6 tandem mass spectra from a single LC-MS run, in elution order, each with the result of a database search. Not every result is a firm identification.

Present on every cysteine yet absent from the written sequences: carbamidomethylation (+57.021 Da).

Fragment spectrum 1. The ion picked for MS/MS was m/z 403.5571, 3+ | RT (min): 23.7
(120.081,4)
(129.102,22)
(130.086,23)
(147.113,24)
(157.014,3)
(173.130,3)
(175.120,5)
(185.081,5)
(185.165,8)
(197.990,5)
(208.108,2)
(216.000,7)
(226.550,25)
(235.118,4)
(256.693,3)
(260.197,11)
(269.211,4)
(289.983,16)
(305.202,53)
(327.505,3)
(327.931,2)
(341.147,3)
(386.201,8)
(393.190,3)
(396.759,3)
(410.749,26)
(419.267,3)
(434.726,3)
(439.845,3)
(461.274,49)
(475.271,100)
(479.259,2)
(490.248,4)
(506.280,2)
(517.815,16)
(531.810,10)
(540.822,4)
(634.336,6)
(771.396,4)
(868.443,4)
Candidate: LVQPHQISMR, probability 90%
Calculated monoisotopic mass: 1207.6496 Da
Precursor error: -0.1 ppm
Interpreted peaks: 175.120 y1, 185.165 a2, 386.201 y6^2, 393.190 y3, 434.726 y7^2, 490.248 y8-NH3^2, 506.280 y4, 634.336 y5, 771.396 y6, 868.443 y7

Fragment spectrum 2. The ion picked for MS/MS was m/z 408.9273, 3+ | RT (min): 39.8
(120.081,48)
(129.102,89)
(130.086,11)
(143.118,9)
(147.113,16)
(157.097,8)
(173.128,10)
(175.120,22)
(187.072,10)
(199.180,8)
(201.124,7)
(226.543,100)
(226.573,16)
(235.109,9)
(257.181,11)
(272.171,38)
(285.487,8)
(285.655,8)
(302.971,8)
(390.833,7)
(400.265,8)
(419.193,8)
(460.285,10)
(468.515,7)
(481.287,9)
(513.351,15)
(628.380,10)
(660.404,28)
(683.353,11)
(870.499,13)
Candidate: KLLELDLKPR, probability 99%
Calculated monoisotopic mass: 1223.7602 Da
Precursor error: -0.1 ppm
Protein match: dihydroxy-acid dehydratase (FOMPIDRAFT_1021759, S8EMA7)
Position in protein: 272-281
Interpreted peaks: 175.120 y1, 257.181 y4^2, 272.171 y2, 400.265 y3, 513.351 y4, 628.380 y5, 870.499 y7

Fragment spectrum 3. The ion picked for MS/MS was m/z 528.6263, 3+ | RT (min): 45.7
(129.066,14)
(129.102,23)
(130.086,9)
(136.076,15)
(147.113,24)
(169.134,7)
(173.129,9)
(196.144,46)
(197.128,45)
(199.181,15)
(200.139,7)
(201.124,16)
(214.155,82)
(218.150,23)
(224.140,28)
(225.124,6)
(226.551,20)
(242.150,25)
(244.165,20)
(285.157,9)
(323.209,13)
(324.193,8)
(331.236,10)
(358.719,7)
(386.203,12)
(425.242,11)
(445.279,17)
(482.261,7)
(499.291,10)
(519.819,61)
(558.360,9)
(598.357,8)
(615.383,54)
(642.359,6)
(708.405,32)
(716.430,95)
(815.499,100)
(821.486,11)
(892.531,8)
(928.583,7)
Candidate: LLEELKNDTANVPK, probability 60%
Interpreted peaks: 129.102 y1-H2O, 130.086 y1-NH3, 147.113 y1, 199.181 a2, 244.165 y2
Further peaks fit a co-eluting peptide: QIVTGLNIAK (2+, m/z 528.82): 218.150 y2, 242.150 b2, 331.236 y3, 445.279 y4, 499.291 b5, 558.360 y5, 615.383 y6, 716.430 y7, 815.499 y8, 928.583 y9

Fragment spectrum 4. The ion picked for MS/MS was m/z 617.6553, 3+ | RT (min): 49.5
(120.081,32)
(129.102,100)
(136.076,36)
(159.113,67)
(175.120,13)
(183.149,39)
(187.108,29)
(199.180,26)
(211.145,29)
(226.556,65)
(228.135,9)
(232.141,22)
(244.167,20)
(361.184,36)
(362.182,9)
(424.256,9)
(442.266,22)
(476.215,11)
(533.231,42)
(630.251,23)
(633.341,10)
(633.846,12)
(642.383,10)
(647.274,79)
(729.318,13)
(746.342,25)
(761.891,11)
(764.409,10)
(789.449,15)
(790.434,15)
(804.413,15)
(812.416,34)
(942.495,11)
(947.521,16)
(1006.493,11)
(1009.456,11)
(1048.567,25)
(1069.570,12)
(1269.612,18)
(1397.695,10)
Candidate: VQTAADGSFLRPASQFR, probability 90%
Calculated monoisotopic mass: 1849.9435 Da
Precursor error: +0.3 ppm
Protein match: GST C-terminal domain-containing protein (FOMPIDRAFT_1022961, S8EBU6)
Position in protein: 51-67
Interpreted peaks: 120.081 imm(F), 175.120 y1, 228.135 b2, 633.341 y11^2, 633.846 y11^2 13C, 761.891 y14^2, 812.416 y15^2
Further peaks fit a co-eluting peptide: SVTGTFTVPTPK (2+, m/z 617.84): 187.108 b2, 244.167 y2, 442.266 y4, 642.383 y6, 789.449 y7, 947.521 y9, 1048.567 y10

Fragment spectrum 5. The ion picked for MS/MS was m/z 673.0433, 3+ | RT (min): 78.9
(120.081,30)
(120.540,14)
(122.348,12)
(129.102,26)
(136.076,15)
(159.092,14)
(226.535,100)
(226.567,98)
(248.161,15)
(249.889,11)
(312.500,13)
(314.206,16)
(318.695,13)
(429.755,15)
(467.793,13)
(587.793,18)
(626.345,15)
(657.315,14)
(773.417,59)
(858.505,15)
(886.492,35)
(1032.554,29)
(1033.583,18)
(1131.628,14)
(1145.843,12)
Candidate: VCRPLFIVDDQSLLLTK, probability 90%
Calculated monoisotopic mass: 2016.1078 Da
Precursor error: +0.1 ppm
Interpreted peaks: 120.081 imm(F), 129.102 y1-H2O, 248.161 y2, 314.206 internal SLL, 626.345 b5, 773.417 b6, 858.505 a7, 886.492 b7, 1032.554 y9, 1131.628 y10

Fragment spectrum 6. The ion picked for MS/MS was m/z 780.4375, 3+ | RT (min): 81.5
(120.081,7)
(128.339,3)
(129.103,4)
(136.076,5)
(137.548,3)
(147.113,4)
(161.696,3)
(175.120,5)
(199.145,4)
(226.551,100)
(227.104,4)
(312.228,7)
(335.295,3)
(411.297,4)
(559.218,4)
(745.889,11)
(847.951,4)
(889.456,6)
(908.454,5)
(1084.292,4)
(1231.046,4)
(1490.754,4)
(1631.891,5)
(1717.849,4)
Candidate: VVIVIPEVPGFAGQVKDETSVR, probability 90%
Calculated monoisotopic mass: 2338.2896 Da
Precursor error: +0.4 ppm
Interpreted peaks: 120.081 imm(F), 175.120 y1, 199.145 b2, 312.228 b3, 411.297 b4, 745.889 y14^2, 908.454 y17^2, 1490.754 y14

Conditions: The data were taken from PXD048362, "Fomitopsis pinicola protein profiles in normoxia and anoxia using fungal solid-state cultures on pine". The biological source of the sample is Fomitopsis pinicola. Proteins were proteolysed with trypsin. The peptides were measured on Orbitrap Exploris 480.